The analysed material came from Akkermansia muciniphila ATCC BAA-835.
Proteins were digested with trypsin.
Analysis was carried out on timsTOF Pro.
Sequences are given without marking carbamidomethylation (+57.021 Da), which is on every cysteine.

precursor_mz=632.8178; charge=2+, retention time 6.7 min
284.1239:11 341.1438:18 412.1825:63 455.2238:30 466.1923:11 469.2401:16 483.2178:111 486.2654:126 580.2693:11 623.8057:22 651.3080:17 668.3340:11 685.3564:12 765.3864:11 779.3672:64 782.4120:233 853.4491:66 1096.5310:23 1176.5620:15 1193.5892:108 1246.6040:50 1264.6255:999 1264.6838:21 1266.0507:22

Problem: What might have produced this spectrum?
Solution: {"APDQAPAQPQNK": "very high, 99%"}

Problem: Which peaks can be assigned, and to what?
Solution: 284.1239 = b(3) | 341.1438 = int. PDQ | 412.1825 = b(4) | 455.2238 = a(5) | 466.1923 = b(5)-NH3 | 469.2401 = y(4)-NH3 | 483.2178 = b(5) | 486.2654 = y(4) | 580.2693 = b(6) | 623.8057 = prec-H2O++ | 651.3080 = b(7) | 668.3340 = y(6)-NH3 | 685.3564 = y(6) | 765.3864 = y(7)-NH3 | 779.3672 = b(8) | 782.4120 = y(7) | 853.4491 = y(8) | 1096.5310 = y(10) | 1176.5620 = y(11)-NH3 | 1193.5892 = y(11) | 1264.6255 = prec